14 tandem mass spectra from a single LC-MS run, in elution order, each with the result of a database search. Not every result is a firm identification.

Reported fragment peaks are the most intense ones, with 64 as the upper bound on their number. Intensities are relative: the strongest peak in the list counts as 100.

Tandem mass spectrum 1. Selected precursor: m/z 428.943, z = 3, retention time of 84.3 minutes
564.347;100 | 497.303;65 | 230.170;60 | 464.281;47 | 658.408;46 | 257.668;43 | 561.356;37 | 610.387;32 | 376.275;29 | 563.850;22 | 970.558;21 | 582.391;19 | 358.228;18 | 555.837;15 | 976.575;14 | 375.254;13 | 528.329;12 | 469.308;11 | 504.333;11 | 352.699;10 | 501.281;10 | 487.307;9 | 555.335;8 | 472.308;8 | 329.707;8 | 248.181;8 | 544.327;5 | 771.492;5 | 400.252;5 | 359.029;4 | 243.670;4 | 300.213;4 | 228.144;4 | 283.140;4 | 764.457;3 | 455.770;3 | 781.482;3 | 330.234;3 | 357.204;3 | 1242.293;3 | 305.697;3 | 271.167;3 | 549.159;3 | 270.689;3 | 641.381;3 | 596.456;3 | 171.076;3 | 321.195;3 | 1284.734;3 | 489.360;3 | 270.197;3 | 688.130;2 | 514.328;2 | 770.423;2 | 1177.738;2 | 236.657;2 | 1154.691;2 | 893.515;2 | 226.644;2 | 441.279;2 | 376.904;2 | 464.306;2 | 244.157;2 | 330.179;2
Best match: (+229.16)-QRLPGQK(+229.16)
Confidence: very high, 99%
Formula: C51[13C]8H103N15[15N]2O14
Monoisotopic mass: 1283.8079 Da
Fragment annotation: 230.170: tag ion; 244.157: y2-NH3^2+; 257.668: b2^2+; 283.140: int(PGQ); 305.697: b3-NH3^2+; 321.195: y4-NH3^2+; 329.707: y4^2+; 330.234: a1; 358.228: b1; 376.275: y1; 487.307: y2-NH3; 497.303: b2-NH3; 504.333: y2; 514.328: b2; 544.327: y3-NH3; 561.356: y3; 610.387: b3-NH3; 641.381: y4-NH3; 658.408: y4; 764.457: b5-NH3; 771.492: y5; 781.482: b5

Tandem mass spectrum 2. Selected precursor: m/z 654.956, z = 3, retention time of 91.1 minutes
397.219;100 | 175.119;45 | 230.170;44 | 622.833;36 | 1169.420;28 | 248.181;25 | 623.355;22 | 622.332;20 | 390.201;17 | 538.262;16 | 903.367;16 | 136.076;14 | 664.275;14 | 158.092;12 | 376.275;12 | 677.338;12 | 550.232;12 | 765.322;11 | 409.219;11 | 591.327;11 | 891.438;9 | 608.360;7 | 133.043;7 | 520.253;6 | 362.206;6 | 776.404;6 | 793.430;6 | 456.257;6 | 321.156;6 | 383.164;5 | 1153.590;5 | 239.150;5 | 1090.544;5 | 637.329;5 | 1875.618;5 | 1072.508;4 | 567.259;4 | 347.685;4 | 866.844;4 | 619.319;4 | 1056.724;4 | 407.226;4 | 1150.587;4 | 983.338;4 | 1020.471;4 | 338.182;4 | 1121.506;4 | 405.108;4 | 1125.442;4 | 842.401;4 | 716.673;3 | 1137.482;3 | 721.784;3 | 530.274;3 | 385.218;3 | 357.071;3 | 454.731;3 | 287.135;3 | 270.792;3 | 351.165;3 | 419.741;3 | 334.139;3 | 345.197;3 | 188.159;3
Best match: (+229.16)-C(+57.02)C(+57.02)NTC(+57.02)EDVREAYR as its M+1 isotope
Confidence: very high, 99%
Formula: C74[13C]4H125N24[15N]O28S3
Monoisotopic mass: 1960.8393 Da
Fragment annotation: 133.043: imm C(cam); 136.076: imm Y; 158.092: y1-NH3; 175.119: y1; 230.170: tag ion; 321.156: y2-NH3; 338.182: y2; 347.685: y5^2+; 362.206: a1; 385.218: int(VRE); 390.201: b1; 397.219: y6^2+; 405.108: int(C(+57.02)ED); 409.219: y3; 454.731: y7^2+; 456.257: int(VREA); 520.253: y4-H2O; 538.262: y4; 550.232: b2; 664.275: b3; 677.338: y5-NH3; 765.322: b4; 776.404: y6-NH3; 793.430: y6; 891.438: y7-NH3; 1020.471: y8-NH3; 1169.420: b7

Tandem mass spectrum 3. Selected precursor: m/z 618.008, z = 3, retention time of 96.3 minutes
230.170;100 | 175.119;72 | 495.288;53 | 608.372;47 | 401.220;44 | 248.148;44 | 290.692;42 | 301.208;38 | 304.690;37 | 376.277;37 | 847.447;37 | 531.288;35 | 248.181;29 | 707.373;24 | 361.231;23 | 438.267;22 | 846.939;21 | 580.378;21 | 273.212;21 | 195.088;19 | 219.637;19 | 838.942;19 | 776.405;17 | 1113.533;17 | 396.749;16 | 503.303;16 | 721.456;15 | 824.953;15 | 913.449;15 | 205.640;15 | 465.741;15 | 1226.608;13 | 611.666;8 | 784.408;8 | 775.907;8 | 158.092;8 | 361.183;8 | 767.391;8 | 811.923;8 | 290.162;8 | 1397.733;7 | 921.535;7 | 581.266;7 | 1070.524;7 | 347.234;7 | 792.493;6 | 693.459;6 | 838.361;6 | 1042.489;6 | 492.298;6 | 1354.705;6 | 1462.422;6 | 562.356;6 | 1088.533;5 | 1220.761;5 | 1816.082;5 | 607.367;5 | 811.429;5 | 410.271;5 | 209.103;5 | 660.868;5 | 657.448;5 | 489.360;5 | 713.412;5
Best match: (+229.16)-AHGLLAEENRGLGER as its M+1 isotope
Confidence: very high, 99%
Formula: C75[13C]4H132N25[15N]O25
Monoisotopic mass: 1849.9961 Da
Fragment annotation: 158.092: y1-NH3; 175.119: y1; 195.088: int(HG); 219.637: b2^2+; 230.170: tag ion; 248.148: b3^2+; 273.212: a1; 301.208: b1; 304.690: b4^2+; 361.183: y3; 361.231: b5^2+; 396.749: b6^2+; 401.220: y7^2+; 410.271: a2; 438.267: b2; 465.741: y8^2+; 495.288: b3; 531.288: y5; 580.378: a4; 608.372: b4; 611.666: prec-H2O^3+; 660.868: b10^2+; 693.459: a5; 707.373: y13^2+; 721.456: b5; 767.391: y14-NH3^2+; 775.907: y14^2+; 776.405: y14^2+ iso1; 784.408: y7-NH3; 792.493: b6; 838.942: b14^2+; 913.449: y8-NH3; 921.535: b7; 1042.489: y9-NH3; 1113.533: y10-NH3; 1226.608: y11-NH3

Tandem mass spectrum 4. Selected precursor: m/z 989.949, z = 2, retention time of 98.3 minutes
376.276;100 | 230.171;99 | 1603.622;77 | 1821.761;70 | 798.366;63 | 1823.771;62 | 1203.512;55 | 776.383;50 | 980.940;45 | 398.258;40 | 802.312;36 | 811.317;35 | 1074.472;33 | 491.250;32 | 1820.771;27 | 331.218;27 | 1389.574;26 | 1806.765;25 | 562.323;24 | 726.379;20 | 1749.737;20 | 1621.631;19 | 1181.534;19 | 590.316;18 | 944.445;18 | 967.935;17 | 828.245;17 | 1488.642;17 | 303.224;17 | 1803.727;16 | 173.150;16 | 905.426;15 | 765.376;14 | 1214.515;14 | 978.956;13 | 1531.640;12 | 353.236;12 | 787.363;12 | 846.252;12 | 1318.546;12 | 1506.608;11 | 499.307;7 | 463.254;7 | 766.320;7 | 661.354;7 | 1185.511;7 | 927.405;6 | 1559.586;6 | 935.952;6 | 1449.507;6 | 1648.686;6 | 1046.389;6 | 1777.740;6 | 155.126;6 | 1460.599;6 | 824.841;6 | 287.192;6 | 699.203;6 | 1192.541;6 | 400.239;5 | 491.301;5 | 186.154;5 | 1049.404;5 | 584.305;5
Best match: (+229.16)-TC(+57.02)VADESAENC(+57.02)DK(+229.16) plus a sodium ion in place of a proton (+21.982 Da), site not determined
Confidence: high, 90%
Fragment annotation: 230.171: tag ion; 303.224: a1; 331.218: b1; 376.276: y1; 463.254: a2; 491.250: b2; 491.301: y2; 562.323: a3; 590.316: b3; 661.354: b4; 765.376: y4; 776.383: b5; 824.841: y12^2+; 905.426: b6; 980.940: prec-H2O^2+; 1074.472: y7; 1185.511: y8-H2O; 1203.512: y8; 1214.515: b9; 1318.546: y9; 1389.574: y10; 1488.642: y11; 1603.622: b12; 1648.686: y12

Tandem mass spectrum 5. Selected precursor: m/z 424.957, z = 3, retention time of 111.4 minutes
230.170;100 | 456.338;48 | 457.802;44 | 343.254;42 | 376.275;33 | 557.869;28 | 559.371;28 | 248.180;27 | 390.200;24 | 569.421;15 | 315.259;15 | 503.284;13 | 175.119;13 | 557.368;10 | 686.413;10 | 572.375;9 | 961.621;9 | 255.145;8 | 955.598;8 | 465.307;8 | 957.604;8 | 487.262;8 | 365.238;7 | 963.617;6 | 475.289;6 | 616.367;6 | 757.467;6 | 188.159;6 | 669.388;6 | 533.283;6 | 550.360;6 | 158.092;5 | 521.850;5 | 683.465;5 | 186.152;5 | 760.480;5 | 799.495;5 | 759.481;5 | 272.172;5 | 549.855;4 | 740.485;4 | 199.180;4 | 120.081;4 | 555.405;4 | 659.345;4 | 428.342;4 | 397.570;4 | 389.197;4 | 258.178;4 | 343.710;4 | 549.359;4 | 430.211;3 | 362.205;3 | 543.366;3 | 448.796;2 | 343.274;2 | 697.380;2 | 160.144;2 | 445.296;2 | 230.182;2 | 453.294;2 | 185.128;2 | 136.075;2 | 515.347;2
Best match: (+229.16)-ILLNGRK(+229.16) as its M+1 isotope
Confidence: very high, 99%
Formula: C52[13C]8H108N14[15N]2O13
Monoisotopic mass: 1270.8491 Da
Fragment annotation: 230.170: tag ion; 258.178: y2-NH3^2+; 315.259: a1; 343.254: b1; 343.710: y4-NH3^2+; 376.275: y1; 428.342: a2; 448.796: b6^2+; 456.338: b2; 465.307: y6^2+; 515.347: y2-NH3; 569.421: b3; 572.375: y3-NH3; 683.465: b4; 686.413: y4-NH3; 740.485: b5; 799.495: y5-NH3

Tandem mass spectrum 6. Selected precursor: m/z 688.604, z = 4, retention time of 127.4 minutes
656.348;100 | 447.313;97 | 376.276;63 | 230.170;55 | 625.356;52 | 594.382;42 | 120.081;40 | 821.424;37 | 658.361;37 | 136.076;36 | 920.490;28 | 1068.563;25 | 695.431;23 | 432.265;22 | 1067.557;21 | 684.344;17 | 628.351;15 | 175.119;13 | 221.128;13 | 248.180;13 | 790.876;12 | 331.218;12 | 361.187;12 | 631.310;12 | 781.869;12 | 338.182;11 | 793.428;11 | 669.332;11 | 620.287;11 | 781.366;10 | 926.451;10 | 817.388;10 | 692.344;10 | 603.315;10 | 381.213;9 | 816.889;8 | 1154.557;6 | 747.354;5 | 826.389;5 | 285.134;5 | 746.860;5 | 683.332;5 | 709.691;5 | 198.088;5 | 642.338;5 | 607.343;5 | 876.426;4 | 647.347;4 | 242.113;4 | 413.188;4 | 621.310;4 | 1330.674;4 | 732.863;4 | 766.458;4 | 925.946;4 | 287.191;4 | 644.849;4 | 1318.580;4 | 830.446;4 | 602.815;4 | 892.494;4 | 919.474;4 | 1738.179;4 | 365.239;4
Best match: (+229.16)-TTPEYVFHC(+57.02)QSAVM(+15.99)SATFAK(+229.16) as its M+2 isotope
Confidence: moderate, 75%
Could also be: (+229.16)-TTPEYVFHC(+57.02)Q(+0.98)SAVM(+15.99)SATFAK(+229.16) as its M+1 isotope (very low, 15%)
Deamidation and a 13C precursor both add about 1 Da.
Fragment annotation (top candidate): 120.081: imm F; 136.076: imm Y; 230.170: tag ion; 285.134: int(FH); 331.218: b1; 376.276: y1; 432.265: b2; 447.313: y2; 594.382: y3; 602.815: b8^2+; 603.315: b8^2+ iso1; 658.361: b4; 695.431: y4; 746.860: b10^2+; 781.366: b11-H2O^2+; 781.869: b11-NH3^2+; 793.428: a5; 816.889: b12-H2O^2+; 817.388: b12-NH3^2+; 821.424: b5; 892.494: a6; 920.490: b6; 1067.557: b7; 1068.563: b7 iso1

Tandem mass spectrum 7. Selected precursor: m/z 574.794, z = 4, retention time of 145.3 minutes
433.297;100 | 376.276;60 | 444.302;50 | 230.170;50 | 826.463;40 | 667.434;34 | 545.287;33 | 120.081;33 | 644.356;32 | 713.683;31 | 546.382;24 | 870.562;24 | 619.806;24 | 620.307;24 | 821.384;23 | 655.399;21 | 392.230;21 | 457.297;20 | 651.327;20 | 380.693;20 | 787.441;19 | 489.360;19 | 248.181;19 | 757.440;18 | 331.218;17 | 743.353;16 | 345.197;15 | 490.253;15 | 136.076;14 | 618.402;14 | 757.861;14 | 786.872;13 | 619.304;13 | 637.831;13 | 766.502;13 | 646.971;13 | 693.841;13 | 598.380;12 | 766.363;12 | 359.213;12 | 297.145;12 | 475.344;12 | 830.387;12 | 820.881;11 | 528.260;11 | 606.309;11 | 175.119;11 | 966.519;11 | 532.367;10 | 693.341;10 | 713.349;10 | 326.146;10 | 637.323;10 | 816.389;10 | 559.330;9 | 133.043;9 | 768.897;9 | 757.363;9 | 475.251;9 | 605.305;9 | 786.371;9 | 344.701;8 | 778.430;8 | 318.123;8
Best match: none found

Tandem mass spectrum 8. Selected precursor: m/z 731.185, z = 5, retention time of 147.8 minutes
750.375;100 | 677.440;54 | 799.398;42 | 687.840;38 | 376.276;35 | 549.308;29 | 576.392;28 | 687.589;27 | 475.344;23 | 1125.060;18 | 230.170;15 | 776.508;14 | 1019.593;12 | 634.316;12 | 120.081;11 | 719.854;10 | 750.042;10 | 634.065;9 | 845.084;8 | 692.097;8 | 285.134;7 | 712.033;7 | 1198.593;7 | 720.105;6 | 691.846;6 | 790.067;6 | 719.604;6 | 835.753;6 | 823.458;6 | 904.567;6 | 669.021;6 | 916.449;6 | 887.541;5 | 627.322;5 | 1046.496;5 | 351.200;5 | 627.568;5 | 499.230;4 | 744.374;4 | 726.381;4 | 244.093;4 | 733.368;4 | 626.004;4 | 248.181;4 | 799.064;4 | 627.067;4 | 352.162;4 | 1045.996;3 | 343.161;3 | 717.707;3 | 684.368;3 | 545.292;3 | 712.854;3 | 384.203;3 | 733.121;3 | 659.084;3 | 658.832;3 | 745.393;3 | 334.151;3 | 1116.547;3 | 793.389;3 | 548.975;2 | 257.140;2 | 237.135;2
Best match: (+229.16)-WERPFEVK(+229.16)DTEEEDFHVDQVTTVK(+229.16) as its M+1 isotope
Confidence: very high, 99%
Formula: C156[13C]12H255N36[15N]3O51
Monoisotopic mass: 3649.8873 Da
Fragment annotation: 120.081: imm F; 230.170: tag ion; 237.135: int(HV); 244.093: int(DQ); 257.140: int(FH-CO); 285.134: int(FH); 343.161: int(VDQ); 351.200: b3^2+; 352.162: int(HVD); 376.276: y1; 384.203: int(FHV); 475.344: y2; 499.230: int(DFHV); 545.292: b2; 549.308: b9^3+; 576.392: y3; 626.004: b11^3+; 669.021: b12^3+; 677.440: y4; 684.368: b3-NH3; 712.033: b13^3+; 750.375: b14^3+; 776.508: y5; 799.398: b15^3+; 823.458: b9^2+; 845.084: b16^3+; 887.541: y6-NH3; 904.567: y6; 916.449: b18^3+; 1019.593: y7; 1116.547: b14-NH3^2+; 1125.060: b14^2+; 1198.593: b15^2+

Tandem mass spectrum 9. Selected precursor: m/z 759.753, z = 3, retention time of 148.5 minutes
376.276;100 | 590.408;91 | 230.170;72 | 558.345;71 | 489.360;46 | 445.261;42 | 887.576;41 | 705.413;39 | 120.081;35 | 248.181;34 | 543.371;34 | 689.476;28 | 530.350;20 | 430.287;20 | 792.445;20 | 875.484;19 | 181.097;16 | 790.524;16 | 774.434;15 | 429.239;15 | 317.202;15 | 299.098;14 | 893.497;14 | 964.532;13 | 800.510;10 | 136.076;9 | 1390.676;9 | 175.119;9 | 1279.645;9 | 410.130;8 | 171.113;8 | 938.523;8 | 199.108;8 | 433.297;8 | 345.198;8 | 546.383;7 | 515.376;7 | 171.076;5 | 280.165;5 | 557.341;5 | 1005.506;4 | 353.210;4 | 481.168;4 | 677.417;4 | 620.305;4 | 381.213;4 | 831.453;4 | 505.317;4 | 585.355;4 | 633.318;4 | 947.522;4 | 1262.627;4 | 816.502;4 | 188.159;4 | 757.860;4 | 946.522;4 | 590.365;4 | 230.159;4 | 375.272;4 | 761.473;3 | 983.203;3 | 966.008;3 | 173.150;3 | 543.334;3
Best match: unassigned

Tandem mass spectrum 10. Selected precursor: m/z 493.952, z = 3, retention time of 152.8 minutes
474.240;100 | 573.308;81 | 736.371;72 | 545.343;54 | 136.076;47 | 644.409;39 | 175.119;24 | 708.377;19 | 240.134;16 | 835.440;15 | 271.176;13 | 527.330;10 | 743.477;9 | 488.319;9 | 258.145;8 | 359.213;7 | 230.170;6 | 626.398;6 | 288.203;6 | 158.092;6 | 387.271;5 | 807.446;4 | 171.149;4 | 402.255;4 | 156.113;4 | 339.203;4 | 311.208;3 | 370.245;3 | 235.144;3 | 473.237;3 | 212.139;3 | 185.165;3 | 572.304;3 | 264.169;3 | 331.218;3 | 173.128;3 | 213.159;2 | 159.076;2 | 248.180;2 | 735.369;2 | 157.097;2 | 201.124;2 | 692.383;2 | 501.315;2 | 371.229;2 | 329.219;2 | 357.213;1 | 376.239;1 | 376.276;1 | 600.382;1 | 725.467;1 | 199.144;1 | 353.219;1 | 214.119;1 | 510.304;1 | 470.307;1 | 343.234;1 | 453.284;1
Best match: (+229.16)-EDVYVVGTVLR as its M+1 isotope
Confidence: very high, 99%
Formula: C64[13C]4H112N15[15N]O20
Monoisotopic mass: 1477.8343 Da
Fragment annotation: 136.076: imm Y; 157.097: int(VG); 158.092: y1-NH3; 159.076: int(GT); 171.149: int(VV-CO); 173.128: int(TV-CO); 175.119: y1; 185.165: int(VL-CO); 199.144: int(VV); 201.124: int(TV); 213.159: int(VL); 230.170: tag ion; 240.134: int(VGT-H2O); 258.145: int(VGT); 264.169: y5-H2O^2+; 271.176: y2-NH3; 288.203: y2; 331.218: a1; 357.213: int(VVGT); 359.213: b1; 370.245: y3-NH3; 371.229: int(GTVL); 387.271: y3; 470.307: y4-H2O; 474.240: b2; 488.319: y4; 527.330: y5-H2O; 545.343: y5; 573.308: b3; 626.398: y6-H2O; 644.409: y6; 708.377: a4; 725.467: y7-H2O; 736.371: b4; 743.477: y7; 807.446: a5; 835.440: b5

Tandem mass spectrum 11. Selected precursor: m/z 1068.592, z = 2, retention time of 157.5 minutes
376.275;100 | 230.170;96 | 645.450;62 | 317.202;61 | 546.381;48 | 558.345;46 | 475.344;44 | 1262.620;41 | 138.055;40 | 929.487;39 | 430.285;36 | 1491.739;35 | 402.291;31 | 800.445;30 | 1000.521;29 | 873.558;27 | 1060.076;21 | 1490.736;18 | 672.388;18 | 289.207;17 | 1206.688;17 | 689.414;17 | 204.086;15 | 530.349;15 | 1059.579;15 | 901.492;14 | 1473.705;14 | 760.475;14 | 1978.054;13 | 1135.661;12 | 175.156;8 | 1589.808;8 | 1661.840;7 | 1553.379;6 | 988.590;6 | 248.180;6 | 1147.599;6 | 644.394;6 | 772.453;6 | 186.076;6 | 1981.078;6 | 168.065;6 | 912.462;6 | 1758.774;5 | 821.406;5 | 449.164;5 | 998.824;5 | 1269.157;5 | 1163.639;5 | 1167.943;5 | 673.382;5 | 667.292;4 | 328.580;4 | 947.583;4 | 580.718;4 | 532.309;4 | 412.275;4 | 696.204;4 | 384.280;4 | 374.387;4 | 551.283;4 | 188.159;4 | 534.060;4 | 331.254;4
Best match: (+229.16)-SIQNQEAFDLDVAVK(+229.16) as its M+1 isotope
Confidence: very high, 99%
Formula: C89[13C]8H157N21[15N]2O30
Monoisotopic mass: 2134.1676 Da
Fragment annotation: 230.170: tag ion; 289.207: a1; 317.202: b1; 376.275: y1; 402.291: a2; 412.275: b2-H2O; 430.285: b2; 475.344: y2; 530.349: a3; 546.381: y3; 558.345: b3; 644.394: a4; 645.450: y4; 672.388: b4; 760.475: y5; 772.453: a5; 800.445: b5; 873.558: y6; 901.492: a6; 912.462: b6-NH3; 929.487: b6; 988.590: y7; 1000.521: b7; 1059.579: prec-NH3^2+; 1060.076: prec-NH3^2+ iso1; 1135.661: y8; 1147.599: b8; 1206.688: y9; 1262.620: b9; 1473.705: b11-NH3; 1490.736: b11; 1491.739: b11 iso1; 1589.808: b12

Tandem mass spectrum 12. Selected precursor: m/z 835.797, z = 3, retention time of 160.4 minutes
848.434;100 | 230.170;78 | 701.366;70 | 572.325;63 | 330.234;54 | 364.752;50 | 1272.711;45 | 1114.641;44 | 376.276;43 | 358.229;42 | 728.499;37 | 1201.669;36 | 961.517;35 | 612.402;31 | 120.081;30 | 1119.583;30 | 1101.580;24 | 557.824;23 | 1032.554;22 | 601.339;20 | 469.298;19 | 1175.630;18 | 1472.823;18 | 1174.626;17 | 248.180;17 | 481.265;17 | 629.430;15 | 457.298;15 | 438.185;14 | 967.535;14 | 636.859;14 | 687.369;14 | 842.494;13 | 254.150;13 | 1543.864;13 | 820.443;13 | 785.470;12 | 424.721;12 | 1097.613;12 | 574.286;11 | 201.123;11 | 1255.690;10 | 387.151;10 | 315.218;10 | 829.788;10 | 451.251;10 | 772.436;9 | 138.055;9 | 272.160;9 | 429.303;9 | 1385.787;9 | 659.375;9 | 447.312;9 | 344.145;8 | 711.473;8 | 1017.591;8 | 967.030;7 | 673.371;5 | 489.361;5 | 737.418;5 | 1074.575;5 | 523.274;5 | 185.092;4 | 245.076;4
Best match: (+229.16)-QVDEFLASIASPSSDVPRK(+229.16) as its M+1 isotope
Confidence: very high, 99%
Formula: C105[13C]8H184N26[15N]2O35
Monoisotopic mass: 2503.3688 Da
Fragment annotation: 120.081: imm F; 185.092: int(SP); 201.123: int(SI); 230.170: tag ion; 245.076: int(DE); 254.150: int(LAS-H2O); 272.160: int(LAS); 315.218: y3^2+; 330.234: a1; 344.145: int(VDE); 358.229: b1; 364.752: y4^2+; 376.276: y1; 387.151: int(PSSD); 429.303: a2; 457.298: b2; 557.824: y8^2+; 572.325: b3; 601.339: y9^2+; 612.402: y3-NH3; 629.430: y3; 636.859: y10^2+; 673.371: a4; 701.366: b4; 711.473: y4-NH3; 728.499: y4; 772.436: y13^2+; 820.443: a5; 829.788: prec-NH3^3+; 848.434: b5; 961.517: b6; 967.030: y16^2+; 967.535: y16^2+ iso1; 1017.591: y7; 1032.554: b7; 1097.613: y8-NH3; 1101.580: b8-H2O; 1114.641: y8; 1119.583: b8; 1201.669: y9; 1255.690: y10-NH3; 1272.711: y10; 1385.787: y11; 1472.823: y12; 1543.864: y13

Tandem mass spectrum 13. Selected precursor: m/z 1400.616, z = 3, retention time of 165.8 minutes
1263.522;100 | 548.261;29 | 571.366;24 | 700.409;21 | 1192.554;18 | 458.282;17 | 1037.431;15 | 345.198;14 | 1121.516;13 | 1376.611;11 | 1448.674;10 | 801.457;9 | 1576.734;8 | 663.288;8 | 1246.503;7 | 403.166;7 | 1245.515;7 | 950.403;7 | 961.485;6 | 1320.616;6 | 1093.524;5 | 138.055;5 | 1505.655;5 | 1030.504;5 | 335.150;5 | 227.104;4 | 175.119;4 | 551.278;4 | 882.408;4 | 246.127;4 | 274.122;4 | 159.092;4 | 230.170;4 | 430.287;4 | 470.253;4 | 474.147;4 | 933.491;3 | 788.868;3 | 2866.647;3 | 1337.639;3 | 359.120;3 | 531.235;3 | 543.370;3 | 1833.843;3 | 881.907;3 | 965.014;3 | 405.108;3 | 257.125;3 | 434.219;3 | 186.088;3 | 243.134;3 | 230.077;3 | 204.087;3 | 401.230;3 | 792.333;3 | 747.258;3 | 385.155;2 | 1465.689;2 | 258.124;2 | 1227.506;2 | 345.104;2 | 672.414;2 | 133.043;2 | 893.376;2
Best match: (+229.16)-DLIETC(+57.02)C(+57.02)AAGQQWAIDNDEC(+57.02)LEIPESGTEDNVC(+57.02)R as its M+2 isotope
Confidence: high, 95%
Could also be: (+229.16)-DLIETC(+57.02)C(+57.02)AAGQQWAIDN(+0.98)DEC(+57.02)LEIPESGTEDNVC(+57.02)R as its M+1 isotope (very low, 5%)
Deamidation and a 13C precursor both add about 1 Da.
Formula: C168[13C]4H270N47[15N]O66S4
Monoisotopic mass: 4196.8234 Da
Fragment annotation (top candidate): 133.043: imm C(cam); 159.092: imm W; 175.119: y1; 186.088: int(GQ); 227.104: int(PE); 230.077: int(DN); 230.170: tag ion; 243.134: int(IE); 246.127: int(C(+57.02)L-CO); 257.125: int(QQ); 258.124: int(WA); 274.122: int(C(+57.02)L); 335.150: y2; 345.104: int(DND); 345.198: b1; 359.120: int(NDE); 385.155: int(EC(+57.02)L-H2O); 403.166: int(EC(+57.02)L); 405.108: int(DEC(+57.02)); 430.287: a2; 434.219: y3; 458.282: b2; 474.147: int(DNDE); 531.235: y4-NH3; 543.370: a3; 548.261: y4; 571.366: b3; 663.288: y5; 672.414: a4; 700.409: b4; 792.333: y6; 801.457: b5; 893.376: y7; 933.491: a6; 950.403: y8; 961.485: b6; 1037.431: y9; 1093.524: a7; 1121.516: b7; 1192.554: b8; 1245.515: y11-H2O; 1246.503: y11-NH3; 1263.522: y11; 1320.616: b10; 1376.611: y12; 1448.674: b11; 1505.655: y13; 1576.734: b12; 1833.843: b14

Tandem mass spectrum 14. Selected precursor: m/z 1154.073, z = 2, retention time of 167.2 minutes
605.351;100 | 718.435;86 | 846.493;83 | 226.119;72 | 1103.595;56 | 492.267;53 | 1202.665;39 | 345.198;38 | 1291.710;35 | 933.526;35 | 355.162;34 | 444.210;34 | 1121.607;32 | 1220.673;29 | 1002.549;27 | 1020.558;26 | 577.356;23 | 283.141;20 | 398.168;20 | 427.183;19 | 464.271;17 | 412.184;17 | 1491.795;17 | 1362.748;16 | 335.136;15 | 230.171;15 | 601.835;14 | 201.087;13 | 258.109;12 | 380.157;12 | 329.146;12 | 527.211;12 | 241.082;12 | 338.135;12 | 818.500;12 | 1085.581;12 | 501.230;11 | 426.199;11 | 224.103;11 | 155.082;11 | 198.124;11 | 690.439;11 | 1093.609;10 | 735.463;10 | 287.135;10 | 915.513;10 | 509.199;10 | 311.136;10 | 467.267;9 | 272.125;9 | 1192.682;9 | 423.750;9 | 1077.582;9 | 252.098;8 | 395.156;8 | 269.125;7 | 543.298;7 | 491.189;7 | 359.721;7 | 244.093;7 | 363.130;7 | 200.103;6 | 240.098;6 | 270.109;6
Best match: (+229.16)-DFLLQSSTVAAEAQDGPQEA as its M+1 isotope
Confidence: very high, 99%
Formula: C96[13C]4H157N24[15N]O37
Monoisotopic mass: 2305.1277 Da
Fragment annotation: 155.082: int(GP); 198.124: int(PQ-CO); 200.103: int(AQ); 201.087: y2-H2O; 226.119: int(PQ); 230.171: tag ion; 240.098: int(QE-H2O); 244.093: int(QD); 258.109: int(QE); 270.109: int(DGP); 272.125: int(AAE); 283.141: int(GPQ); 329.146: y3-H2O; 345.198: b1; 355.162: int(PQE); 398.168: int(QDGP); 412.184: int(GPQE); 426.199: y4-H2O; 427.183: y4-NH3; 444.210: y4; 464.271: a2; 492.267: b2; 501.230: y5; 577.356: a3; 605.351: b3; 690.439: a4; 718.435: b4; 818.500: a5; 846.493: b5; 915.513: b6-H2O; 933.526: b6; 1002.549: b7-H2O; 1020.558: b7; 1093.609: a8; 1103.595: b8-H2O; 1121.607: b8; 1192.682: a9; 1202.665: b9-H2O; 1220.673: b9; 1291.710: b10; 1362.748: b11; 1491.795: b12

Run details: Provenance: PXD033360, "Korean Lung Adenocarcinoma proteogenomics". The sample was prepared from Homo sapiens. Proteogenomic study of lung adenocarcinoma in never-smokers lacking EGFR and ALK alterations, integrating genome, transcriptome and TMT-based proteome and phosphoproteome of tumors and adjacent normal tissue. Tumors were classified into proliferation, immune, angiogenesis and metabolism subgroups with distinct outcomes. Each run is one high-pH fraction of a TMT 10-plex set mixing several patients' samples. The sample: material: lung tissue; clinical group: never-smoker lung adenocarcinoma without EGFR or ALK alteration; extract: tryptic peptides, high-pH reversed-phase fraction, global proteome; fraction: 9. Protein cleavage by trypsin. MS/MS on Q Exactive, fragmentation by HCD.